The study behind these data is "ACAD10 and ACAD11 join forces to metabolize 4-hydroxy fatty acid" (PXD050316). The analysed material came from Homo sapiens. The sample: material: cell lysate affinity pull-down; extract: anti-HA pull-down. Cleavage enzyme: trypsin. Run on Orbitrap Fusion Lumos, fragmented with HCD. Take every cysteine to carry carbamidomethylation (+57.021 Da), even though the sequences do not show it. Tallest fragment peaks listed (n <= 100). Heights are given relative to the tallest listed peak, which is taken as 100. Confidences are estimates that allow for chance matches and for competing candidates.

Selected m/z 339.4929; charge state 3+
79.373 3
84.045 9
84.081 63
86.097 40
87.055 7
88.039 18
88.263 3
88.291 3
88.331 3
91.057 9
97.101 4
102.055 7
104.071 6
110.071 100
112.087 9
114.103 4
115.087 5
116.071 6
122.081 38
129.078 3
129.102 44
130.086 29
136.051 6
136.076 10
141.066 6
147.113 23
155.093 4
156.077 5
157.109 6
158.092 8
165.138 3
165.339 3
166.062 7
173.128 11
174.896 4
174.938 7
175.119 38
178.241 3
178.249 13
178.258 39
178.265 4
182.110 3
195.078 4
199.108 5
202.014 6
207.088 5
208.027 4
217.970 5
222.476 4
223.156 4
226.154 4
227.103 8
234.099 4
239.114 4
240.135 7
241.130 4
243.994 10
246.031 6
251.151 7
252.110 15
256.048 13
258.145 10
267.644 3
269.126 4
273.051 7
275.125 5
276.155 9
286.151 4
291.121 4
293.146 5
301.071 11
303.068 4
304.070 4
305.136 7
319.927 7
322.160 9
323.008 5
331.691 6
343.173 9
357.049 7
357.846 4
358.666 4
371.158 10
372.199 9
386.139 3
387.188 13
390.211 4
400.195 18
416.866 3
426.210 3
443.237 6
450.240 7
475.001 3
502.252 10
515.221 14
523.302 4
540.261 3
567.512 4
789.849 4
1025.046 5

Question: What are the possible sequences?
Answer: REGGDPEEK
Estimated probability: 99%
Other candidates: n/a

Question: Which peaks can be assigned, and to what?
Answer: y1+ (147.11); y2+ (276.16); y4+ (502.25); b2+ (286.15); b3+ (343.17); b4+ (400.20); b5+ (515.22); b7++ (371.16); y1-H2O+ (129.10); y1-NH3+ (130.09); y2-H2O+ (258.15); y3-H2O+ (387.19); b2-NH3+ (269.13); a4+ (372.20); E-H2O immonium (84.05); K-NH3 immonium (84.08); D immonium (88.04); E immonium (102.06); R-NH3 immonium (112.09)

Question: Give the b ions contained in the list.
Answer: b2, b3, b4, b5 and b7.

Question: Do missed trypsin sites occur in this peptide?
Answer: Cleavage did not occur after R1; the total is 1.

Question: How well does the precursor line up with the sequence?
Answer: Theoretical m/z = 339.4930, thus error = -0.2 ppm.